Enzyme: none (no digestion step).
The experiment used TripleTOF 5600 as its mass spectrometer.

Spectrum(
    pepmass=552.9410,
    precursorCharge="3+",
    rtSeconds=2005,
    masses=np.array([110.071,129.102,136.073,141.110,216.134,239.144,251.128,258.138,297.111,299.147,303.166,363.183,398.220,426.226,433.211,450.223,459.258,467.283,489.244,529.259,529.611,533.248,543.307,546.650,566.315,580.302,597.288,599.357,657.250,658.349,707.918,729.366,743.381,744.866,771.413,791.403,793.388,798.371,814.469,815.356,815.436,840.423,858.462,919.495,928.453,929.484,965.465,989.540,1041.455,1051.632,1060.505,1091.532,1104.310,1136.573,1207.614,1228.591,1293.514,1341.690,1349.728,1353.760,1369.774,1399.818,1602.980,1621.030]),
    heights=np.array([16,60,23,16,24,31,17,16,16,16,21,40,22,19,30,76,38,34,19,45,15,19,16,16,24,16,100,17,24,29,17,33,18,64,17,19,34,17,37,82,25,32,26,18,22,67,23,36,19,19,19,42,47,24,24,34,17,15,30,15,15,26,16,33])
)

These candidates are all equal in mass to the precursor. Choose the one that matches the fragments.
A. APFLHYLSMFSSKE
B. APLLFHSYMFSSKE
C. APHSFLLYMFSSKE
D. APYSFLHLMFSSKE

Best fit: A

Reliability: 99%
Assigned peaks: 110.071 [immonium H], 136.073 [immonium Y], 216.134 [internal-SK], 258.138 [y2-18], 299.147 [y5^2+], 303.166 [internal-SSK], 363.183 [y3], 398.220 [internal-FLH], 450.223 [y4], 529.259 [y13^3+], 566.315 [b5], 597.288 [y5], 729.366 [b6], 744.866 [y12^2+], 771.413 [internal-PFLHYL], 793.388 [y13^2+], 815.356 [y7], 928.453 [y8], 929.484 [b8], 1060.505 [b9], 1091.532 [y9], 1207.614 [b10], 1228.591 [y10], 1341.690 [y11]